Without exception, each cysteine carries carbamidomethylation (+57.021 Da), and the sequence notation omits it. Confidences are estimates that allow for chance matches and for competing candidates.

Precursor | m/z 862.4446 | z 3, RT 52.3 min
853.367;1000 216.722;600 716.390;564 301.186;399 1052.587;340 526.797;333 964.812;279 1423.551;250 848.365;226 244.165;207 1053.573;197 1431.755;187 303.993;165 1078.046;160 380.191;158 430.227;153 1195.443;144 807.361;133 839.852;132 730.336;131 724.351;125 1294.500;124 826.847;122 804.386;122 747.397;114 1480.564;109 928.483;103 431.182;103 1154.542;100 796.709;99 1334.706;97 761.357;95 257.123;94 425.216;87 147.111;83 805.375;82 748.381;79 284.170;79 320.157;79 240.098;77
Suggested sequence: SSQQPTTPQQAPPGQPPAATFIAHK (0.90)
Mods: none
Molecular formula: C114H177N33O36
Theoretical neutral mass: 2584.3034 Da
Precursor error: +3.3 ppm
Share of listed intensity explained: 32%
Backbone bonds with an ion: 7 of 24
Species: Bos taurus
Measured neutral mass: 2584.312 Da
Order not fixed by the main ion series: S1-Q4, P5-T7, P8-A11, P13-Q15, P16-A23
Ions assigned:
m/z 147.111: y1
m/z 284.170: y2
m/z 320.157: int ATF
m/z 380.191: int PPGQ
m/z 425.216: int PQQA
m/z 431.182: b4
m/z 526.797: y10(2+)
m/z 716.390: y14(2+)
m/z 730.336: b7
m/z 928.483: y18(2+)
m/z 1052.587: y10
m/z 1154.542: b11
m/z 1334.706: y13
m/z 1431.755: y14

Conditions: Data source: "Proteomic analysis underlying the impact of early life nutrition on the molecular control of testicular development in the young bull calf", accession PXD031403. This sample is of Bos taurus origin. Experimental condition: material: testes parenchyma. Enzyme used for proteolysis: trypsin. Data were collected with HCD fragmentation on Q Exactive.